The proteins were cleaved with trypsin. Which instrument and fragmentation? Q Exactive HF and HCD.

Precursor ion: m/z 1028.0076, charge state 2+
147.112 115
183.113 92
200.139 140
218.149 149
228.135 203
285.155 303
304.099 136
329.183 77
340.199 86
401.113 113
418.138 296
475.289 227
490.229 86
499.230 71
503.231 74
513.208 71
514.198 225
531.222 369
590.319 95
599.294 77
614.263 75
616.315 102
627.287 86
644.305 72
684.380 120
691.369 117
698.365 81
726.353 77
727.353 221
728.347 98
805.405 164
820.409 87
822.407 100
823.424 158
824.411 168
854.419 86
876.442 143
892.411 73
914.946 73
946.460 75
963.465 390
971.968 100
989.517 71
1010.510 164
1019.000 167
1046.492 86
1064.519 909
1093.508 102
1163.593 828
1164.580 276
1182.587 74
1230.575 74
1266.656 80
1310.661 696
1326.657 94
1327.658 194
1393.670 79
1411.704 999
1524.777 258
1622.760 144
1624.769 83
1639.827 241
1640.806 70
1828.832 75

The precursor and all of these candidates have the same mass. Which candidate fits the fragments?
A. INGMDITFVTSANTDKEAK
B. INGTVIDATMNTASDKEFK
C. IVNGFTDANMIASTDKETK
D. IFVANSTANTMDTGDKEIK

Choice A, INGMDITFVTSANTDKEAK. The counts of b and y ions that match are 20 for A, 4 for B, 1 for C and 2 for D.

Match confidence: 99%
Peak labels: y13 = 1411.704; y10 = 1064.519; y11 = 1163.593; y12 = 1310.661; y9 = 963.465; b5 = 531.222; b3 = 285.155; int. NGMD = 418.138; y14 = 1524.777; y15 = 1639.827; y4 = 475.289; b5-NH3 = 514.198; b7-H2O = 727.353; b2 = 228.135; precursor-H2O^2+ = 1019.000; y7 = 805.405; y2 = 218.149; y15-NH3 = 1622.760; y8 = 876.442; a2 = 200.139; y6 = 691.369; y1 = 147.112; a6 = 616.315; y5 = 590.319; y15^2+ = 820.409; y10-H2O = 1046.492; b6-NH3 = 627.287; y13-H2O = 1393.670; y3-H2O = 329.183; y9-NH3 = 946.460; a5 = 503.231; b8 = 892.411; b6 = 644.305; b5-H2O = 513.208